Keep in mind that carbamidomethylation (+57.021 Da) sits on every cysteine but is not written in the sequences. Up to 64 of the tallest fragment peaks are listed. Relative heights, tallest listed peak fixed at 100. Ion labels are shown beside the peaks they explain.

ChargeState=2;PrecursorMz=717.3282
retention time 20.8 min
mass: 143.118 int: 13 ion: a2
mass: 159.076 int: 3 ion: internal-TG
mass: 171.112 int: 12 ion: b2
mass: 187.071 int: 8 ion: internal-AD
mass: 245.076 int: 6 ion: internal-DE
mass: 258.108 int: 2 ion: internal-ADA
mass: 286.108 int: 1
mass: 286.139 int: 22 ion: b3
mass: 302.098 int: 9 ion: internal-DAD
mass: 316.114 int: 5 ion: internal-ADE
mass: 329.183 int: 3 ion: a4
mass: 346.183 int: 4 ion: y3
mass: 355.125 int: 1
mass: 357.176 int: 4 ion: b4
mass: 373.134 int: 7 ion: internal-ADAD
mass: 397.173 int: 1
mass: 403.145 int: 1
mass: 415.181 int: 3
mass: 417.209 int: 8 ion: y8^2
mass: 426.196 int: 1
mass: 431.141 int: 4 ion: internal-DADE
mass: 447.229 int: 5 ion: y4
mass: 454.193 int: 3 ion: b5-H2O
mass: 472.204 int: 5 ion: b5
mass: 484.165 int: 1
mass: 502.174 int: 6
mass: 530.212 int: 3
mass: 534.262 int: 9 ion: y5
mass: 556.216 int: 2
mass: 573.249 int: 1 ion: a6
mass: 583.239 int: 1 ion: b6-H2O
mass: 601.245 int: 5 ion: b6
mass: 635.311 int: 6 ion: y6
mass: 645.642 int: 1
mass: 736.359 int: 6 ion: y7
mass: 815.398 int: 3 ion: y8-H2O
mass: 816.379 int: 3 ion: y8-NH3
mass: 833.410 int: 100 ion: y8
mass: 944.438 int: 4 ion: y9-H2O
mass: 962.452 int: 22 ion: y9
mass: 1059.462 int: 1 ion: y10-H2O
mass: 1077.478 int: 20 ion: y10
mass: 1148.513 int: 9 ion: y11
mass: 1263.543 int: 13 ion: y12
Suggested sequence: VADADEPTTSTGNR (prob. 99%)
PTMs: none | Formula: C56H92N18O26 | Theoretical neutral mass: 1432.6430 Da | Intensity explained: 94% | Backbone bonds with an ion: 10 of 13 | Source protein: non-specific serine/threonine protein kinase (TGRH88_005480, A0A7J6KES8) | Order not fixed by the main ion series: V1-A2, G12-R14

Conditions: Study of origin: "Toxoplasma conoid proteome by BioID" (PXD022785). Taxon: Toxoplasma gondii RH. About 2 billion tachyzoites given 150 µM biotin for 24 h, lysed in RIPA, streptavidin magnetic bead enrichment, on-bead trypsin digestion, C18 desalting; nano-UPLC C18 30-min gradient, Q Exactive DDA top-20 HCD, positive mode. The peptides result from digestion with trypsin. Mass spectrometer used: Q Exactive.